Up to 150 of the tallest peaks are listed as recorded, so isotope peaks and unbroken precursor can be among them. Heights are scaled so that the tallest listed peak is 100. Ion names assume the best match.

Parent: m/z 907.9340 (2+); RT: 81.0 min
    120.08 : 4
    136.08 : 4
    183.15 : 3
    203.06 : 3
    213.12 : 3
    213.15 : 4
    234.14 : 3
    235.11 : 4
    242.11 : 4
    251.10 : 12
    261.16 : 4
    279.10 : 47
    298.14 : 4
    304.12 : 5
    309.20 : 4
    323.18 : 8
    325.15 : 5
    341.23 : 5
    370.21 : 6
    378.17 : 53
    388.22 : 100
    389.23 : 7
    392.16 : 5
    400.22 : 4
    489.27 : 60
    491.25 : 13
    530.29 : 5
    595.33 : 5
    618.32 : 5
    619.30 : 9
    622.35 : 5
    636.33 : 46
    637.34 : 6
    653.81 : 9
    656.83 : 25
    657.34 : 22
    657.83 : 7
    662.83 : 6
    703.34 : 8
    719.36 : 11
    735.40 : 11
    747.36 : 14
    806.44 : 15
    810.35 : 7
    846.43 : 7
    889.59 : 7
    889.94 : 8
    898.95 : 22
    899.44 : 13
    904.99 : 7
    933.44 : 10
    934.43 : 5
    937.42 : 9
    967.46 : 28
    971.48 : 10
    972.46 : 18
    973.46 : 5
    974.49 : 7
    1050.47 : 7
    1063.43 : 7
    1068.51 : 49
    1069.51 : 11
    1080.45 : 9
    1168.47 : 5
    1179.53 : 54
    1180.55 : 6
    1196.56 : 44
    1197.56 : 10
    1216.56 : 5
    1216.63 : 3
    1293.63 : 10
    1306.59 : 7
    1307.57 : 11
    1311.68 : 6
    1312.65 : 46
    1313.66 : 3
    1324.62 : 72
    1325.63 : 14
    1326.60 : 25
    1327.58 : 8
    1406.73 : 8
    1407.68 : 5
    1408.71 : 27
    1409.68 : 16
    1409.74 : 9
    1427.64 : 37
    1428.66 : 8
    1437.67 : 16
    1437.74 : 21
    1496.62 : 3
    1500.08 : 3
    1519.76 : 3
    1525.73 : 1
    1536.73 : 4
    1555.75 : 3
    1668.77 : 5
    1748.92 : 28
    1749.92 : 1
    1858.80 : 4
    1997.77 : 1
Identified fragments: none
Peptide: unidentified

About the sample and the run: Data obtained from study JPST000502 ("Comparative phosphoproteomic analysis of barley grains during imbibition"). Embryos from imbibed half-grains were extracted in 8 M urea, digested with Lys-C and trypsin, and SDB-XC desalted. Phosphopeptides were enriched by HAMMOC titania tips and analysed by LC-MS/MS on a TripleTOF 5600. Proteolysis: trypsin. MS/MS acquired on TripleTOF 5600.